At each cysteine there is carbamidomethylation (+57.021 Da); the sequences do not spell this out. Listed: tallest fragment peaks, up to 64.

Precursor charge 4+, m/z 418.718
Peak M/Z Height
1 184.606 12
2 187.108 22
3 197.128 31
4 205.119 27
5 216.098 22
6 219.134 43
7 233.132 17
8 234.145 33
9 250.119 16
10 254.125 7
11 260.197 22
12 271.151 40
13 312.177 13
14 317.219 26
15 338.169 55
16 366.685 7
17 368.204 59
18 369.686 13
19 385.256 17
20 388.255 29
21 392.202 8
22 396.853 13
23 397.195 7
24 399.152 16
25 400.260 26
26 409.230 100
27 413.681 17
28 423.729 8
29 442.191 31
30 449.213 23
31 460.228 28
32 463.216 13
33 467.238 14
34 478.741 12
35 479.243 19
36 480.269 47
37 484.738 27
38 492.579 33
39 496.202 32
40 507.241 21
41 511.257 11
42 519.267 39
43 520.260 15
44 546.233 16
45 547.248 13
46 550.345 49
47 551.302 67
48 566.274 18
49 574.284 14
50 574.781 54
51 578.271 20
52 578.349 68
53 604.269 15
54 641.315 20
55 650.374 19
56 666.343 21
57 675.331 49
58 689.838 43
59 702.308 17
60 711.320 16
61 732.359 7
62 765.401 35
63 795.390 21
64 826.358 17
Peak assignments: y2 312.177, y3 409.230, y3^2 205.119, y4 480.269, y5 551.302, y6 650.374, y7 765.401, y12^2 641.315, y13^2 689.838, y13^3 460.228, y14^3 492.579, y14^4 369.686, b2 197.128, y3-17 392.202, int PGED 399.152, int PPGED 496.202
Potential peptides: {"PVPPGEDSKDVAAPHR": "high"}
Modified residues: none | Intensity explained: 32% | Bond coverage: 9 of 15 | From protein: Interleukin-6 (IL6, P05231) | Protein positions: 29-44 | Species: Homo sapiens | Residues whose order the peaks leave open: P1-V2, G5-K9, H15-R16
Further peaks fit a co-eluting peptide: SQNKEDYAGLK (3+), giving b2 216.098, y2 260.197, y3 317.219, y4 388.255, y6 666.343, b6 702.308, y7 795.390

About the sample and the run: The material is from Homo sapiens. The sample: material: exosomes (extracellular vesicles) from AML blasts; clinical group: acute myeloid leukemia; method: LC-MS/MS, Q Exactive. Fragmentation was done with HCD.